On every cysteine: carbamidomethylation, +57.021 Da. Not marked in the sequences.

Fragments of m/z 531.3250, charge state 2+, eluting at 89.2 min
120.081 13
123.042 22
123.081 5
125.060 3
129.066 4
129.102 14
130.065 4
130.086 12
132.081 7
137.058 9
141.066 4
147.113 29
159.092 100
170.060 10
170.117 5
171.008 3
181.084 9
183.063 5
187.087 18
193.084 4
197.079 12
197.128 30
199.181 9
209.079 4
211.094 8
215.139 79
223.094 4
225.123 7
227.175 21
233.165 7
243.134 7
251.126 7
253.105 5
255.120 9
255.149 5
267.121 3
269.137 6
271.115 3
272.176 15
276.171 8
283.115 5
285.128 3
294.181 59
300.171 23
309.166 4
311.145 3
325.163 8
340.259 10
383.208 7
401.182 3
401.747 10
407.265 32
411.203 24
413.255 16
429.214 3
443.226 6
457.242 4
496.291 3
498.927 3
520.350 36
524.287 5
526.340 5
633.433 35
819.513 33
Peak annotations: 147.113 y1, 294.181 y2, 407.265 y3, 520.350 y4, 633.433 y5, 819.513 y6, 243.134 b2, 429.214 b3, 129.102 y1-H2O, 130.086 y1-NH3, 276.171 y2-H2O, 401.747 y6-NH3++, 225.123 b2-H2O, 411.203 b3-H2O, 524.287 b4-H2O, 215.139 a2, 199.181 LL-CO internal, 227.175 LL internal, 272.176 LW-CO internal, 300.171 LW internal, 340.259 LLL internal, 413.255 LWL internal, 526.340 LWLL internal, 120.081 F immonium, 159.092 W immonium
Candidates, best first: {"ELWLLLFK": "high"}
Molecular formula: C55H84N10O11 | Monoisotopic mass: 1060.6321 Da | Precursor mass error: +3.1 ppm | Share of listed intensity explained: 69% | Backbone bonds with an ion: 6 of 7 | Taxon: Entamoeba histolytica

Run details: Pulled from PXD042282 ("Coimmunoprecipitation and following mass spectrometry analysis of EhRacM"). This sample is of Entamoeba histolytica HM-1:IMSS origin. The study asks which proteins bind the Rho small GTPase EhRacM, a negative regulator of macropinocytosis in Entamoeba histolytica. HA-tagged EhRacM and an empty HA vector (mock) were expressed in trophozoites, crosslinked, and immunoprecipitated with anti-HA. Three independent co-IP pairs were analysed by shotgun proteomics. Peptides were produced with trypsin as the protease. Spectrometer: Orbitrap Fusion Lumos.